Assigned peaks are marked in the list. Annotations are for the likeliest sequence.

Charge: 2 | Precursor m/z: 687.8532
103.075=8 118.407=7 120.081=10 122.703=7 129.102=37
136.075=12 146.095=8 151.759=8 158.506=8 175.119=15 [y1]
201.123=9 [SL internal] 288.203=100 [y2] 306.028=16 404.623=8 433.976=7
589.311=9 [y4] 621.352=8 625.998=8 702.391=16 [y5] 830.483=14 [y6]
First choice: GGDDSLKLWDIR, 90%
Theoretical neutral mass: 1373.6939 Da | Precursor mass error: -1.5 ppm | Cleavages seen: 5 of 11 | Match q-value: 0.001 | Protein: WD repeat-containing protein 70 (WDR70, Q9NW82) | Residues: 397-408 | Stretches of unproven order: G1-L6, W9-D10

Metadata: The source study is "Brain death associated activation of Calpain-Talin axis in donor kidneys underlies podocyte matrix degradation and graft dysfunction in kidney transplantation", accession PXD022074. Organism(s): Homo sapiens. Sample details: run type: fraction series; material: kidney cortex biopsy, pooled; fraction: gel slice 09. Digestion was done with trypsin. Instrument for these spectra: Q Exactive HF.